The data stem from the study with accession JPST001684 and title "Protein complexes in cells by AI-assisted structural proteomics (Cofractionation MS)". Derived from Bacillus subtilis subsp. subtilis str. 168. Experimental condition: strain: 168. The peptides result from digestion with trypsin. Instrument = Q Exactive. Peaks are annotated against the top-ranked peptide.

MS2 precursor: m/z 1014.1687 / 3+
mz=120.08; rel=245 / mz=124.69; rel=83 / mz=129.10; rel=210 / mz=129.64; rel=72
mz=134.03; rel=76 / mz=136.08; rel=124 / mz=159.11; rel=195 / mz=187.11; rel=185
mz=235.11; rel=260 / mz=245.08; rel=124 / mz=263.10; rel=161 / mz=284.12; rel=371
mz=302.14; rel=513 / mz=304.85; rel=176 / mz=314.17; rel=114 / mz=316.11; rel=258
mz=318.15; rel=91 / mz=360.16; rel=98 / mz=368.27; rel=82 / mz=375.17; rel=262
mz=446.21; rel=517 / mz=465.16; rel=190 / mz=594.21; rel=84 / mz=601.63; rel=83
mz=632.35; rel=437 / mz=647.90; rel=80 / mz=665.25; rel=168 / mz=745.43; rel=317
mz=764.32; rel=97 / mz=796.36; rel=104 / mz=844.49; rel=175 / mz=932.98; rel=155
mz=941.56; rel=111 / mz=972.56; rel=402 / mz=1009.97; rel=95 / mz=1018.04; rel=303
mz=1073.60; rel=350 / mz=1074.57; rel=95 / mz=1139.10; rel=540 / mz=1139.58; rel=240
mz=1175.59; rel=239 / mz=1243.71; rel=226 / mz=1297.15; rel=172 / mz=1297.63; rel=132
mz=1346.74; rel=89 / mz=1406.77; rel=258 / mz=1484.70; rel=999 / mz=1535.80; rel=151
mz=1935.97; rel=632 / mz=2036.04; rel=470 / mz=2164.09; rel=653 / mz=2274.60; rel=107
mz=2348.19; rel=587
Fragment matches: 120.08 = Imm-F, 129.10 = y_1-18, 136.08 = Imm-Y, 159.11 = a_2, 187.11 = b_2, 235.11 = int DF-28, 245.08 = int DE, 263.10 = int DF, 284.12 = b_3-18, 302.14 = b_3, 314.17 = int EAL, 316.11 = int DEA, 465.16 = int SDFD, 632.35 = y_5, 745.43 = y_6, 764.32 = b_7, 844.49 = y_7, 932.98 = y_17^2, 972.56 = y_9, 1018.04 = y_19^2, 1073.60 = y_10, 1139.10 = y_21^2, 1243.71 = y_12, 1406.77 = y_13, 1535.80 = y_14, 1935.97 = y_18, 2164.09 = y_20, 2348.19 = y_22
Ranked matches: {"VSDFDEALEVANNTEYGLTGAVITNNRK": "secure"}
Mods: none; Chemical formula: C130H206N36O48; Calculated monoisotopic mass: 3039.4785 Da; Precursor error: +1.9 ppm; Bond coverage: 16 of 27; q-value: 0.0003; Source protein: 1-pyrroline-5-carboxylate dehydrogenase 2 (putC, P94391); Protein positions: 427-454; Measured neutral mass: 3039.484 Da